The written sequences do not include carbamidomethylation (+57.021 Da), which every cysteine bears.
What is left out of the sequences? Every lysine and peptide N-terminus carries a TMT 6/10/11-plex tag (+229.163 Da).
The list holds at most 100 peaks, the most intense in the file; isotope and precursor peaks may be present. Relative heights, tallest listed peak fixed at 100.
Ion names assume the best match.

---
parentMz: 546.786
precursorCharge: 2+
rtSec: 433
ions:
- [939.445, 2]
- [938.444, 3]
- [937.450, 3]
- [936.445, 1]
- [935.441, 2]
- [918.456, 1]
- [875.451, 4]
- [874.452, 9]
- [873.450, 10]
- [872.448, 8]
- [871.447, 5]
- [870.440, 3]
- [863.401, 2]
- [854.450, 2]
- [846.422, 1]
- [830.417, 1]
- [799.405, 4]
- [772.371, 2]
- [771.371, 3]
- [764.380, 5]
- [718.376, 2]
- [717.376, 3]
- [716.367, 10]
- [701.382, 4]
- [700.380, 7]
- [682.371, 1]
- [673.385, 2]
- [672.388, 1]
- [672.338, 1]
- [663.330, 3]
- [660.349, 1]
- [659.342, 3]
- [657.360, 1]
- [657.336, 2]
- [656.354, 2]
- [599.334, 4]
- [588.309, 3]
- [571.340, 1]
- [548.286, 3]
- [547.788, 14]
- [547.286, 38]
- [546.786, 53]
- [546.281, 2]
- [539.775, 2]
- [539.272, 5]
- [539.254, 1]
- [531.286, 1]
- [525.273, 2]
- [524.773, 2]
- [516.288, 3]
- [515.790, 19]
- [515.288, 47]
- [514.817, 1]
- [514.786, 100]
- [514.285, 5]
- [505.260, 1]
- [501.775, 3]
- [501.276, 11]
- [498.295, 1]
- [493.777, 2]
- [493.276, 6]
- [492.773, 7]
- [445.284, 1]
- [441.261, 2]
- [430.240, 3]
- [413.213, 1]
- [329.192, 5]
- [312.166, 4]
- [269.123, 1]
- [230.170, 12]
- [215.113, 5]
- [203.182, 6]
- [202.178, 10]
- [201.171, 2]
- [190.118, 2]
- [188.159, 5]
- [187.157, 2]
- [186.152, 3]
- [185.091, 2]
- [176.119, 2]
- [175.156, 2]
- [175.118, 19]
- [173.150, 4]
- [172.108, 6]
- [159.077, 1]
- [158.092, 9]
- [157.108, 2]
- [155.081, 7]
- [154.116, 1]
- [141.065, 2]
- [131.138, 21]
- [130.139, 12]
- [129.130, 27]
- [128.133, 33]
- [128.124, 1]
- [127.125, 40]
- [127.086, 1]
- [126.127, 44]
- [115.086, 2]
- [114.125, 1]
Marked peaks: 175.118 is y1, 329.192 is y3, 430.240 is y4, 531.286 is y5, 588.309 is y6, 659.342 is y7, 716.367 is y8, 505.260 is b3, 663.330 is b5, 764.380 is b6, 918.456 is b8, 157.108 is y1-H2O, 158.092 is y1-NH3, 215.113 is y2-NH3, 312.166 is y3-NH3, 413.213 is y4-NH3, 441.261 is b3-CH4SO, 599.334 is b5-CH4SO, 700.380 is b6-CH4SO, 854.450 is b8-CH4SO, 514.786 is precursor-CH4SO++, 546.786 is precursor++, 230.170 is intact tag, 126.127 is reporter, 127.125 is reporter, 128.124 is reporter, 128.133 is reporter, 129.130 is reporter, 130.139 is reporter, 131.138 is reporter, 176.119 is y1 isotope, 515.288 is precursor-CH4SO++ isotope, 515.790 is precursor-CH4SO++ 2nd isotope, 516.288 is precursor-CH4SO++ 3rd isotope, 547.286 is precursor++ isotope, 547.788 is precursor++ 2nd isotope, 548.286 is precursor++ 3rd isotope, 660.349 is y7 isotope, 701.382 is b6-CH4SO isotope, 717.376 is y8 isotope, 718.376 is y8 2nd isotope
Top hit: M(ox)GAGTTPGR - almost certain
Mods: oxidation on M1
Elemental formula: C41[13C]4H78N13[15N]O15S
Calculated monoisotopic mass: 1091.5596 Da
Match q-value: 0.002

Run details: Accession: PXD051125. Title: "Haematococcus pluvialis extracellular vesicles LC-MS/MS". Sample details: organism: Haematococcus pluvialis; material: extracellular vesicles from culture medium; treatment: high light (350 µmol/m2/s) and sodium acetate (45 mM) stress; extract: exosome protein extraction kit, tryptic peptides; method: TMT labelling, HPLC fractionation, LC-MS/MS. The protease here was trypsin.